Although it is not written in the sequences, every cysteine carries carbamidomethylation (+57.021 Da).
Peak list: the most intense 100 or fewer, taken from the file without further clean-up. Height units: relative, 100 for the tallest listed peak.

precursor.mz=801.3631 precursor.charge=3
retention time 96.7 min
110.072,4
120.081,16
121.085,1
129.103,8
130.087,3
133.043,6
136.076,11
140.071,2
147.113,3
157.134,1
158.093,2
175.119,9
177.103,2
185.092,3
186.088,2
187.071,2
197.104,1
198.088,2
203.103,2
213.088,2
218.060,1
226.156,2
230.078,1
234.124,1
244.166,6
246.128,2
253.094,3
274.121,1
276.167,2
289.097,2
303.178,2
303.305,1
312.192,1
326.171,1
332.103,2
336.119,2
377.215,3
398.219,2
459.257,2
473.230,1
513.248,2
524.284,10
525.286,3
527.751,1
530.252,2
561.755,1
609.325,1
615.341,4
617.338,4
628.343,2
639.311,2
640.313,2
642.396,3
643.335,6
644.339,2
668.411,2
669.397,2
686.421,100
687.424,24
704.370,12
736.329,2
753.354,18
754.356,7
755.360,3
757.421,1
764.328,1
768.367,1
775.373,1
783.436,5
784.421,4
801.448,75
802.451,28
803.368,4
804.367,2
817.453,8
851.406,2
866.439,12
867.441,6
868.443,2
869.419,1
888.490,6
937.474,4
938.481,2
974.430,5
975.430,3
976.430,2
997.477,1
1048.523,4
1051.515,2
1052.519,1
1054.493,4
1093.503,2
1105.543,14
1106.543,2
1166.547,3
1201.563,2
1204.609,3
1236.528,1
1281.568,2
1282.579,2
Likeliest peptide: GRVCGLCGNFDDNAINDFTTR (prob. 99%)
Molecular formula: C98H152N32O35S2; Matched intensity: 29%; Bonds covered: 16 of 20; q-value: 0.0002; Neutral mass: 2401.067 Da; Order not fixed by the main ion series: G1-C4, G8-N9
Peak identities:
120.081 immonium F
121.085 immonium F M+1
133.043 immonium C(cam)
158.093 y1-NH3
175.119 y1
197.104 b2-NH3
276.167 y2
332.103 int. CGN
377.215 y3
473.230 b4
524.284 y4
525.286 y4 M+1
530.252 b5
615.341 a6
639.311 y5
640.313 y5 M+1
643.335 b6
644.339 b6 M+1
736.329 y6-NH3
753.354 y6
754.356 y6 M+1
755.360 y6 M+2
775.373 a7
803.368 b7
804.367 b7 M+1
866.439 y7
867.441 y7 M+1
868.443 y7 M+2
937.474 y8
938.481 y8 M+1
974.430 b9
975.430 b9 M+1
976.430 b9 M+2
1051.515 y9
1052.519 y9 M+1
1166.547 y10
1236.528 b11
1281.568 y11
1282.579 y11 M+1

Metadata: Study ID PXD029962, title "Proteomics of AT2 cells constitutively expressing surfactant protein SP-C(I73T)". The analysed material came from Mus musculus. Sample conditions: strain: C57BL/6J; material: isolated lung alveolar type 2 cells; genotype: wild type (WT/CreERT). Protease used: trypsin. Run on Q Exactive HF, fragmented with HCD.